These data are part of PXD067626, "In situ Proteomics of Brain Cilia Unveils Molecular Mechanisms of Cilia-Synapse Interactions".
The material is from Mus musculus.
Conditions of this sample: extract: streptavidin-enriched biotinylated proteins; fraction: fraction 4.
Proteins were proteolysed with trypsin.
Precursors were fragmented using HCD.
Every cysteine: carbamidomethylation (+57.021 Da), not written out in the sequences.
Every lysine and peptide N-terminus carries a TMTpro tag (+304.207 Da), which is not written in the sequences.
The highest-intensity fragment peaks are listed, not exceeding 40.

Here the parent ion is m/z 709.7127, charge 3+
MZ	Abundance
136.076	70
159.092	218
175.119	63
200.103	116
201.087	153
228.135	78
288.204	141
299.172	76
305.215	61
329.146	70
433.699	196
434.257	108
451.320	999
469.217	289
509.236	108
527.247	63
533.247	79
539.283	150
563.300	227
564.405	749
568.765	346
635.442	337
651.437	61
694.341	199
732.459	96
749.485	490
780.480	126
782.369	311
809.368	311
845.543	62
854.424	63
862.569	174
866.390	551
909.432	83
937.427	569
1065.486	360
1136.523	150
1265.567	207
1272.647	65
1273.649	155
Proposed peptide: EEMDGAQAELNALK (0.99)
Mods: only the fixed ones; Intensity explained: 71%; Cleavages seen: 13 of 13; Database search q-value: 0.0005; Protein's organism: Mus musculus; Precursor neutral mass: 2126.116 Da; Stretches of unproven order: none
Ion assignments:
ion	m/z
int. AQ	200.10
int. AE	201.09
int. LN	228.14
int. LNA	299.17
tag ion	305.22
int. QAE	329.15
b1	434.26
y1	451.32
b2	563.30
y2	564.41
y3	635.44
b3	694.34
y4-NH3	732.46
y4	749.49
b4	809.37
y5-NH3	845.54
y5	862.57
b5	866.39
a6	909.43
b6	937.43
b7	1065.49
b8	1136.52
b9	1265.57